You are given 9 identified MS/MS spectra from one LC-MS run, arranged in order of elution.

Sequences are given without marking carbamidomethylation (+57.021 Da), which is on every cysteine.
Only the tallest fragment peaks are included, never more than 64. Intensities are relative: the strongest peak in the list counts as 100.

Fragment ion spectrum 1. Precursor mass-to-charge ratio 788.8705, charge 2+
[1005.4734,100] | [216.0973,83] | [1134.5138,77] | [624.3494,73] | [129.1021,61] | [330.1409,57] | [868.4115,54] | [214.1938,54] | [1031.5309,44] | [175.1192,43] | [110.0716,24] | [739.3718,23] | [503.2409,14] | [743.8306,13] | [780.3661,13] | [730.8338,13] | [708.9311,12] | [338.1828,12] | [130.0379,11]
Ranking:
1. TNNIEHEDTGKYR (almost certain)
Error: -0.8 ppm
Share of listed intensity explained: 73%
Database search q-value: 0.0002
From protein: Coatomer subunit beta (DPMN_050297, A0A9D4HM55)
Position in protein: 410-422
Annotated peaks: [(110.0716, "Imm-H"), (175.1192, "y1"), (216.0973, "b2"), (330.1409, "b3"), (338.1828, "y2"), (503.2409, "y8++"), (624.3494, "y5"), (739.3718, "y6"), (780.3661, "parent-NH3++"), (868.4115, "y7"), (1005.4734, "y8"), (1134.5138, "y9")]

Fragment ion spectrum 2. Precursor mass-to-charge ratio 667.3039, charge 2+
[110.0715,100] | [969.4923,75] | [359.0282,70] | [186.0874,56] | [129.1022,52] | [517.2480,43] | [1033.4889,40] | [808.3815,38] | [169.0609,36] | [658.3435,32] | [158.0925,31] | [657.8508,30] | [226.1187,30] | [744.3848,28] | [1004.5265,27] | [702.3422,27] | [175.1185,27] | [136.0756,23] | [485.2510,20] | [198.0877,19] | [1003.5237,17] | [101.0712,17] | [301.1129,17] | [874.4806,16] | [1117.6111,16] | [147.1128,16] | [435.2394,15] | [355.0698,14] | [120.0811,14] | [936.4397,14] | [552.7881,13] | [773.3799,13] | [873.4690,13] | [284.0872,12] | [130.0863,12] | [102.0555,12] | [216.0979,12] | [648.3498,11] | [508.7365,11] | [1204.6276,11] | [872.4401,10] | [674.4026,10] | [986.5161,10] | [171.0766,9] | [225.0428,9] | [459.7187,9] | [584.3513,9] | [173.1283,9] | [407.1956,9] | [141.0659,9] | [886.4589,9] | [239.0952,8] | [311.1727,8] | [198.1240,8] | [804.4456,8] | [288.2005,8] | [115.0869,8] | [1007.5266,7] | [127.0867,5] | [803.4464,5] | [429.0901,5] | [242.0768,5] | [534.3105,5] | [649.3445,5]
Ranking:
1. NADPQCNVM[Oxidation]LR (almost certain)
Error: +1.3 ppm
Share of listed intensity explained: 41%
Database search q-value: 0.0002
From protein: SAM-dependent MTase RsmB/NOP-type domain-containing protein (DPMN_169396, A0A9D4IC68)
Position in protein: 668-678
Annotated peaks: [(101.0712, "Imm-Q"), (158.0925, "a2"), (169.0609, "b2-NH3"), (175.1185, "y1"), (186.0874, "b2"), (284.0872, "b3-NH3"), (288.2005, "y2"), (301.1129, "b3"), (435.2394, "y3"), (485.2510, "y8-CH4SO++"), (508.7365, "y8-NH3++"), (517.2480, "y8++"), (534.3105, "y4"), (584.3513, "y5-CH4SO"), (648.3498, "y5"), (744.3848, "y6-CH4SO"), (808.3815, "y6"), (872.4401, "y7-CH4SO"), (936.4397, "y7"), (969.4923, "y8-CH4SO"), (1033.4889, "y8")]

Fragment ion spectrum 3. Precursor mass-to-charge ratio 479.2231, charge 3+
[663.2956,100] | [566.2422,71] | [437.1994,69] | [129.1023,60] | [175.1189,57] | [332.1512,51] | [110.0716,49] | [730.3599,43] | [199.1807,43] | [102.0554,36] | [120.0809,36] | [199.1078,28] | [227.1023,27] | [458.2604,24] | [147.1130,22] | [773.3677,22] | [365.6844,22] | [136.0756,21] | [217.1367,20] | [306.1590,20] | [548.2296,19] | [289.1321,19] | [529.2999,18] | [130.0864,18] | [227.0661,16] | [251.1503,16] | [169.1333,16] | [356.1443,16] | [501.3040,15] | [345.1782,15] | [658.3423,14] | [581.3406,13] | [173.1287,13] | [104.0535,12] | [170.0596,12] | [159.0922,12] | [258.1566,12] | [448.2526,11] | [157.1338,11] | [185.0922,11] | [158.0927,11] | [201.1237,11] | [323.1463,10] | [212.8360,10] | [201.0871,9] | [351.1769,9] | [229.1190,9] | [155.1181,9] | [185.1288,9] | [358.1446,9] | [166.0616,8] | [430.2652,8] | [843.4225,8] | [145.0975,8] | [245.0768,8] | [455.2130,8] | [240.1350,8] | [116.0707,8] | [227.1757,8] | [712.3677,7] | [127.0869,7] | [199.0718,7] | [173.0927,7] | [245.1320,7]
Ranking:
1. KTDIAEDPEMMR (almost certain)
Error: -0.6 ppm
Share of listed intensity explained: 56%
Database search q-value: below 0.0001
Annotated peaks: [(102.0554, "Imm-E"), (104.0535, "Imm-M"), (157.1338, "IA-CO internal"), (158.0927, "y1-NH3"), (173.0927, "b3++"), (175.1189, "y1"), (185.1288, "IA internal"), (199.1078, "PE-CO internal"), (201.0871, "AE internal"), (201.1237, "DI-CO internal"), (227.0661, "ED-H2O internal"), (227.1023, "PE internal"), (229.1190, "DI internal"), (245.0768, "ED internal"), (289.1321, "y2-NH3"), (306.1590, "y2"), (323.1463, "y5-H2O++"), (332.1512, "y5++"), (345.1782, "b3"), (358.1446, "PEM internal"), (430.2652, "a4"), (437.1994, "y3"), (458.2604, "b4"), (501.3040, "a5"), (529.2999, "b5"), (548.2296, "y4-H2O"), (566.2422, "y4"), (658.3423, "b6"), (663.2956, "y5"), (773.3677, "b7")]

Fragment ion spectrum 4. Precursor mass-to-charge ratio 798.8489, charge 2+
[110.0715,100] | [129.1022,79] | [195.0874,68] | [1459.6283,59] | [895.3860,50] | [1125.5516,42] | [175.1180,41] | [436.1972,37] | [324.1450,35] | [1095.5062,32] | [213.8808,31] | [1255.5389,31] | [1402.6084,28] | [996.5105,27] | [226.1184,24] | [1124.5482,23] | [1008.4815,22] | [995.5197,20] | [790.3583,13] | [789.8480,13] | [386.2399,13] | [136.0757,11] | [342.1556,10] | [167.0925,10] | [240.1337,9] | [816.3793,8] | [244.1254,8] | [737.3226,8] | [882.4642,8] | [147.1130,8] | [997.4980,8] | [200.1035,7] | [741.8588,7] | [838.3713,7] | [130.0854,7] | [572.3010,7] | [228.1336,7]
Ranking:
1. HGFCSLGTSVDCTR (almost certain)
Error: +0.7 ppm
Share of listed intensity explained: 60%
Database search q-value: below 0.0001
Annotated peaks: [(110.0715, "Imm-H"), (167.0925, "a2"), (175.1180, "y1"), (195.0874, "b2"), (324.1450, "b3-H2O"), (342.1556, "b3"), (436.1972, "y3"), (737.3226, "y6"), (789.8480, "parent-H2O++"), (838.3713, "y7"), (895.3860, "y8"), (1008.4815, "y9"), (1095.5062, "y10"), (1255.5389, "y11"), (1402.6084, "y12"), (1459.6283, "y13")]

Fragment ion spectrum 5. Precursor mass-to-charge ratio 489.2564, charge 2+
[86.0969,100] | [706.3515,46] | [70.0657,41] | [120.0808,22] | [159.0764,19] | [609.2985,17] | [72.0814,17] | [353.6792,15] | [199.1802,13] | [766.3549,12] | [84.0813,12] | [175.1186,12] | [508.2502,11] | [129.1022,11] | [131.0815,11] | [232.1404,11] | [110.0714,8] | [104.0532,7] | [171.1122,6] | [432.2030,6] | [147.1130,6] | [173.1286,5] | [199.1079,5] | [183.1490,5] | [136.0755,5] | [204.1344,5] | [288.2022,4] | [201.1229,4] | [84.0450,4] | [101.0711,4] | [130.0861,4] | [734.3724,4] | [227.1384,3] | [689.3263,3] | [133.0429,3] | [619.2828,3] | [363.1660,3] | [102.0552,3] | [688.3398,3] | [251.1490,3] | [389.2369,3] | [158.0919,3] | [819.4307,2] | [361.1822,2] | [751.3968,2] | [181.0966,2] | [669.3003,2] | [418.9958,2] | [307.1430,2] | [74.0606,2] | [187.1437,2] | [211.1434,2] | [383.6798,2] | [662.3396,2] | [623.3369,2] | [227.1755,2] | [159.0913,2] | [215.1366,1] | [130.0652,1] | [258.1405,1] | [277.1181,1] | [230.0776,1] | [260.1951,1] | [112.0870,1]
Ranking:
1. SALPTFEGR (almost certain)
Error: +0.5 ppm
Share of listed intensity explained: 67%
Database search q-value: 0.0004
Annotated peaks: [(70.0657, "Imm-P"), (74.0606, "Imm-T"), (84.0450, "Imm-E-H2O"), (86.0969, "Imm-L/I"), (102.0552, "Imm-E"), (112.0870, "Imm-R-NH3"), (120.0808, "Imm-F"), (131.0815, "a2"), (158.0919, "y1-NH3"), (159.0764, "b2"), (171.1122, "PT-CO internal"), (175.1186, "y1"), (181.0966, "PT-H2O internal"), (183.1490, "LP-CO internal"), (199.1079, "PT internal"), (211.1434, "LP internal"), (232.1404, "y2"), (277.1181, "FE internal"), (353.6792, "y6++"), (361.1822, "y3"), (508.2502, "y4"), (609.2985, "y5"), (688.3398, "y6-H2O"), (689.3263, "y6-NH3"), (706.3515, "y6"), (819.4307, "y7")]

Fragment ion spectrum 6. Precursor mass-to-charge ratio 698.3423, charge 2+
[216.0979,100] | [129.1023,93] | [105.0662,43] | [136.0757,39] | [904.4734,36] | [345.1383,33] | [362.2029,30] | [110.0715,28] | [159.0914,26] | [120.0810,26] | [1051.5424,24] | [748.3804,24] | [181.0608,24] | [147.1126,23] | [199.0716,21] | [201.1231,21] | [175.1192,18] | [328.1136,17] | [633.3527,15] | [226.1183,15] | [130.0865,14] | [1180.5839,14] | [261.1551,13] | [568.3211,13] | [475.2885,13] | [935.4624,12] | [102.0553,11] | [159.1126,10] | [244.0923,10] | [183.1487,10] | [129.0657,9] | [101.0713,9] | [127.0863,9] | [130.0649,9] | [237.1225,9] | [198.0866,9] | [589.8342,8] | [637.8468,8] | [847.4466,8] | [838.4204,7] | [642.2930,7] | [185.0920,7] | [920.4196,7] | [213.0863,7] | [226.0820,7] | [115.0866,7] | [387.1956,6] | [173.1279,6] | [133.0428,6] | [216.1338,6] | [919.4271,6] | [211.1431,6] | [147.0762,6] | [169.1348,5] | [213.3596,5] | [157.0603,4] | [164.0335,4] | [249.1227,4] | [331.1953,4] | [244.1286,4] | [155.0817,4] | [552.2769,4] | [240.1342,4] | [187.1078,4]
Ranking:
1. SQEFGVDSALTNK (almost certain)
Error: +1.6 ppm
Share of listed intensity explained: 54%
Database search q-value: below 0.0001
Annotated peaks: [(101.0713, "Imm-Q"), (102.0553, "Imm-E"), (120.0810, "Imm-F"), (129.1023, "y1-H2O"), (130.0865, "y1-NH3"), (147.1126, "y1"), (198.0866, "b2-H2O"), (199.0716, "b2-NH3"), (216.0979, "b2"), (244.1286, "y2-NH3"), (261.1551, "y2"), (328.1136, "b3-NH3"), (345.1383, "b3"), (362.2029, "y3"), (475.2885, "y4"), (633.3527, "y6"), (748.3804, "y7"), (847.4466, "y8"), (904.4734, "y9"), (1051.5424, "y10"), (1180.5839, "y11")]

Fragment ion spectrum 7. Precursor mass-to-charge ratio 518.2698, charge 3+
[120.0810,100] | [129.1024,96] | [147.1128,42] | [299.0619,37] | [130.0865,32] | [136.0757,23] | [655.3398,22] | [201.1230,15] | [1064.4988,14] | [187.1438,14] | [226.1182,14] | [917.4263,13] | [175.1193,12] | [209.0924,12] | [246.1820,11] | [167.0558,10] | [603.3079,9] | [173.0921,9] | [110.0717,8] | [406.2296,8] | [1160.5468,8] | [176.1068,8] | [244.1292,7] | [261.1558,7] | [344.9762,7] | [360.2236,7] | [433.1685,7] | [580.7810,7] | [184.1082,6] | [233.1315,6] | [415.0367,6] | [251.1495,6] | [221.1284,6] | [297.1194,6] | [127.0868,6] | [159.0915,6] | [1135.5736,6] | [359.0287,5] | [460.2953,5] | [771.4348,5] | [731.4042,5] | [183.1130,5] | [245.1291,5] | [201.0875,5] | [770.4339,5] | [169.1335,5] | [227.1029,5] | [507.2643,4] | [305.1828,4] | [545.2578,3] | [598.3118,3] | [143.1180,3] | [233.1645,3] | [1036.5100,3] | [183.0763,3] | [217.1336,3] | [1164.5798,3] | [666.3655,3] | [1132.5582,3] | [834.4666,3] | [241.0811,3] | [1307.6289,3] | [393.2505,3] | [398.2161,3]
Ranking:
1. DKNERPFAMAFVK (almost certain)
Error: +0.5 ppm
Share of listed intensity explained: 50%
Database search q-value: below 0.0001
From protein: Dedicator of cytokinesis 1 (DPMN_068051, A0A9D3Z0D1)
Position in protein: 222-234
Annotated peaks: [(120.0810, "Imm-F"), (129.1024, "y1-H2O"), (130.0865, "y1-NH3"), (147.1128, "y1"), (226.1182, "b2-H2O"), (227.1029, "b2-NH3"), (244.1292, "b2"), (246.1820, "y2"), (393.2505, "y3"), (545.2578, "b9++"), (580.7810, "b10++"), (598.3118, "y10++"), (655.3398, "y11++"), (666.3655, "y6"), (1132.5582, "a10"), (1160.5468, "b10"), (1307.6289, "b11")]

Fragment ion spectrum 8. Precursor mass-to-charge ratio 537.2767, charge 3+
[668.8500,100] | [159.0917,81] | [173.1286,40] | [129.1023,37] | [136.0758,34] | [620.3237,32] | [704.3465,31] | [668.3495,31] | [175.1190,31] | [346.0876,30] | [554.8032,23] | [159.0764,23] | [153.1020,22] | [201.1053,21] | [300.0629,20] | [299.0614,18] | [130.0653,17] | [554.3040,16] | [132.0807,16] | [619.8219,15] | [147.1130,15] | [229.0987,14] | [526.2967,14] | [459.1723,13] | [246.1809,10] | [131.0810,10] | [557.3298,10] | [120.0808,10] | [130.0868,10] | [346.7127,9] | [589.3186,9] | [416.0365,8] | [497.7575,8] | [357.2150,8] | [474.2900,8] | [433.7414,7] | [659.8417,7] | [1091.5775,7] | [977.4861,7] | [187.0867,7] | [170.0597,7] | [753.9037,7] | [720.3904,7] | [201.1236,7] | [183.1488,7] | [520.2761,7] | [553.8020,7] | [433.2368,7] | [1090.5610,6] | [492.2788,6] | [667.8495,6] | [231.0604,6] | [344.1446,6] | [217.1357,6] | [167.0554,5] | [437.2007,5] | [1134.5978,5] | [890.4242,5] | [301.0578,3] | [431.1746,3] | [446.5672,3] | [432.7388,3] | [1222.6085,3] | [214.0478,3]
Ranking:
1. SIKLDYWDDDLVK (almost certain)
Error: +2.9 ppm
Share of listed intensity explained: 39%
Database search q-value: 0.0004
From protein: Uncharacterized protein (DPMN_026635, A0A9D4LRI0)
Position in protein: 61-73
Annotated peaks: [(129.1023, "y1-H2O"), (130.0868, "y1-NH3"), (136.0758, "Imm-Y"), (147.1130, "y1"), (159.0917, "Imm-W"), (173.1286, "a2"), (201.1236, "b2"), (246.1809, "y2"), (344.1446, "DDL internal"), (346.0876, "DDD internal"), (357.2150, "KLD internal"), (437.2007, "y7-NH3++"), (459.1723, "DDDL internal"), (474.2900, "y4"), (520.2761, "KLDY internal"), (557.3298, "b5"), (589.3186, "y5"), (704.3465, "y6"), (720.3904, "b6"), (890.4242, "y7")]

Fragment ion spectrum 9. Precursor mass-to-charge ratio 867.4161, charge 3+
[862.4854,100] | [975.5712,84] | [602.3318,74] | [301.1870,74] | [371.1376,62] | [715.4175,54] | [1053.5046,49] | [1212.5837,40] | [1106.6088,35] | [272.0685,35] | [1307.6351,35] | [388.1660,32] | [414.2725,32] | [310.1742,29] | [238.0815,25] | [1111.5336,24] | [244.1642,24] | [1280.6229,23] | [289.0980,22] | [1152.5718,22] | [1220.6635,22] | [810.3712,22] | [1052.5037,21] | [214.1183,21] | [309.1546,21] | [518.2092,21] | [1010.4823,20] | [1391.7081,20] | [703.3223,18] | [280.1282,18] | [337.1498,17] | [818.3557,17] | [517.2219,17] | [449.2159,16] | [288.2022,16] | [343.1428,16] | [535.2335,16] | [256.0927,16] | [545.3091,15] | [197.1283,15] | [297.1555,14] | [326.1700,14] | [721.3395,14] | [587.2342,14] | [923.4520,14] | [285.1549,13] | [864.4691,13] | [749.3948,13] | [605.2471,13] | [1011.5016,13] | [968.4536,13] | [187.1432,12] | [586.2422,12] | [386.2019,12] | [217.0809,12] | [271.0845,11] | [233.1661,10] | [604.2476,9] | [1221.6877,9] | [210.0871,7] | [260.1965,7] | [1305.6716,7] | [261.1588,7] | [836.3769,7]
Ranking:
1. QCVFSVDTSNAGNNMLFIGMIGPK (almost certain)
Error: +1.2 ppm
Share of listed intensity explained: 56%
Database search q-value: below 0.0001
From protein: Uncharacterized protein (DPMN_118122, A0A9D4JN80)
Position in protein: 3766-3789
Annotated peaks: [(217.0809, "DT internal"), (233.1661, "LF-CO internal"), (244.1642, "y2"), (261.1588, "LF internal"), (271.0845, "b2-H2O"), (272.0685, "b2-NH3"), (289.0980, "b2"), (301.1870, "y3"), (371.1376, "b3-NH3"), (388.1660, "b3"), (414.2725, "y4"), (517.2219, "b4-H2O"), (518.2092, "b4-NH3"), (535.2335, "b4"), (545.3091, "y5"), (602.3318, "y6"), (604.2476, "b5-H2O"), (605.2471, "b5-NH3"), (703.3223, "b6-H2O"), (715.4175, "y7"), (721.3395, "b6"), (818.3557, "b7-H2O"), (862.4854, "y8"), (975.5712, "y9"), (1106.6088, "y10"), (1220.6635, "y11"), (1391.7081, "y13")]

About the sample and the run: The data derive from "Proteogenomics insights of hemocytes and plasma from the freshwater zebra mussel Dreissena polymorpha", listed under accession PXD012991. Sample origin: Dreissena polymorpha. Proteolytic enzyme: trypsin. Measurements were performed with Q Exactive as the instrument.